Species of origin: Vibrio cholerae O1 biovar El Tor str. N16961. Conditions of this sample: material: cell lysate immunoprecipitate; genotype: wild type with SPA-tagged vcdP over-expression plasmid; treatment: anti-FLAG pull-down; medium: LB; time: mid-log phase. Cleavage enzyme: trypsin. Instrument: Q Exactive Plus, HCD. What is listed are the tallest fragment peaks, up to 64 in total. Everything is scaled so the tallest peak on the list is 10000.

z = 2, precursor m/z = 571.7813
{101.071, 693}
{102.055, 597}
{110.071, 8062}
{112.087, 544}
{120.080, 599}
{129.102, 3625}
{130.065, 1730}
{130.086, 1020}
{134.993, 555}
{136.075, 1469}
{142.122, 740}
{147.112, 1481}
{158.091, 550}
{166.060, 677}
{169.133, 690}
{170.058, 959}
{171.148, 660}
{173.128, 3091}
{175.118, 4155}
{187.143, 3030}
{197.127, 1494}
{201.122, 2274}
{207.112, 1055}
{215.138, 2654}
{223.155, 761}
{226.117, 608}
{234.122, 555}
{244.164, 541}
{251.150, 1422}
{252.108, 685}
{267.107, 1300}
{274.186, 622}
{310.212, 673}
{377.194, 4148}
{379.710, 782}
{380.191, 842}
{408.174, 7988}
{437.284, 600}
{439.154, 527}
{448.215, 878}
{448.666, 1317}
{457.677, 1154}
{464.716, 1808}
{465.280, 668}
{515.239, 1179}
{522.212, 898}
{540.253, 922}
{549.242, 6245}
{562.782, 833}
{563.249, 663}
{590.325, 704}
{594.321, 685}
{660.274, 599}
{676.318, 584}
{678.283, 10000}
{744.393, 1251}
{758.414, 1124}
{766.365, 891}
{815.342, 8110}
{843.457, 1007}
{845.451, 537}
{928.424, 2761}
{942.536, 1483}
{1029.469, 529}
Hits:
* LTIHEGDAMR	99%
Modifications: none; Elemental formula: C47H79N15O16S; Mass error: -6.1 ppm; Matched intensity: 66%; Cleavages seen: 7 of 9; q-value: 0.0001; Source protein: Ribosomal RNA small subunit methyltransferase A (rsmA, Q9KUS2); Position in protein: 85-94; Residues the ladder does not order: G6-D7, A8-M9
Fragment annotation:
  175.118 y(1)
  377.194 y(3)
  549.242 y(5)
  678.283 y(6)
  815.342 y(7)
  408.174 y(7)++
  928.424 y(8)
  464.716 y(8)++
  1029.469 y(9)
  515.239 y(9)++
  215.138 b(2)
  465.280 b(4)
  594.321 b(5)
  766.365 b(7)
  158.091 y(1)-NH3
  660.274 y(6)-H2O
  197.127 b(2)-H2O
  310.212 b(3)-H2O
  187.143 a(2)
  437.284 a(4)
  562.782 prec-H2O++
  223.155 internal IH-CO
  251.150 internal IH
  267.107 internal HE
  380.191 internal IHE
  439.154 internal HEGD
  102.055 imm. E
  110.071 imm. H
  112.087 imm. R-NH3